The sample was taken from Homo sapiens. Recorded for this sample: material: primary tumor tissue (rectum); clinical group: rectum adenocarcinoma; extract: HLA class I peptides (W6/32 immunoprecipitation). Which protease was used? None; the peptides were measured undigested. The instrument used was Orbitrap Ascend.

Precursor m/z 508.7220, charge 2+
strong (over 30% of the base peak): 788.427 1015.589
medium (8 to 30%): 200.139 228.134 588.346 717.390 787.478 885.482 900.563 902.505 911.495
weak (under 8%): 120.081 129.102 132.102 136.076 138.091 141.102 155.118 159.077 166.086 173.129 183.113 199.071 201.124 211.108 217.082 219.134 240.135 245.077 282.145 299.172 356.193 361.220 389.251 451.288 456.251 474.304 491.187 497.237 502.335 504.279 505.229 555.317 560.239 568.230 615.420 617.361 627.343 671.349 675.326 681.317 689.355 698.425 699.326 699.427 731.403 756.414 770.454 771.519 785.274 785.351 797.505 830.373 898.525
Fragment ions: 132.102 = y1 +L; 219.134 = y2 +S; 356.193 = y3 +H; 228.134 = y4++ +V; 699.326 = y6 +ED; 830.373 = y7 +M; 201.124 = y2-H2O; 681.317 = y6-H2O; 159.077 = a2
Putative peptide: DAMEDVHSL
Conf.: probable
Could also be: none in contention
Modifications: none
Calculated mass: 1015.4281 Da
Error: +1.4 ppm
Cleavages seen: 6 of 8
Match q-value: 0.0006
From protein: C2 domain-containing protein 5 (C2CD5, Q86YS7)
Residues: 686-694
Neutral mass: 1015.429 Da
Residues the ladder does not order: D1-A2, E4-D5
Looks chimeric with: NLAENISRV, charge 2, m/z 508.28; its peaks: 299.172 = b3; 361.220 = y3; 474.304 = y4; 588.346 = y5; 717.390 = y6; 788.427 = y7